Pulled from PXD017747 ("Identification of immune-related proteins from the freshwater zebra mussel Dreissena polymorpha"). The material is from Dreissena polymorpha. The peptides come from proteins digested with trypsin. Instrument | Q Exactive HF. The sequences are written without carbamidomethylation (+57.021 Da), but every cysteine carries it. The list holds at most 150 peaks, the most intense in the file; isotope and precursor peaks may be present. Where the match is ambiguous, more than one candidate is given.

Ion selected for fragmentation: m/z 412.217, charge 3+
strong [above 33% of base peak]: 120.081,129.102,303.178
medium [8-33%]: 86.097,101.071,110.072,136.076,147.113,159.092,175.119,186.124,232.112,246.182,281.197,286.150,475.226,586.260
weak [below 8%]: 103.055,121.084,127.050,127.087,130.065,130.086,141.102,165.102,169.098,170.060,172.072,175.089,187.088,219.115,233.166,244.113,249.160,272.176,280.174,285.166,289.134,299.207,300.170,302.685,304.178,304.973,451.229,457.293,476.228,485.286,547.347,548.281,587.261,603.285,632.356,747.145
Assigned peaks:
Imm-L/I: 86.10
Imm-Q: 101.07
Imm-F: 120.08
Imm-F isotope: 121.08
b3-H2O++: 141.10
Imm-W: 159.09
b2-NH3+: 169.10
y1+: 175.12
b2+: 186.12
int(LW-CO): 272.18
b3-H2O+: 281.20
y2-H2O+: 285.17
y2-NH3+: 286.15
b3+: 299.21
int(LW): 300.17
y2+: 303.18
y2+ isotope: 304.18
a4+: 457.29
y4+: 475.23
y4+ isotope: 476.23
b4+: 485.29
y5-NH3+: 586.26
y5-NH3+ isotope: 587.26
y5+: 603.29
b5+: 632.36
Candidate: GKLWFQGDQR 99%
Mods: none; Chemical formula: C56H83N17O15; Theoretical neutral mass: 1233.6255 Da; Explained intensity: 68%; Backbone bonds with an ion: 7 of 9; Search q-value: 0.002; Stretches of unproven order: G1-K2, G7-D8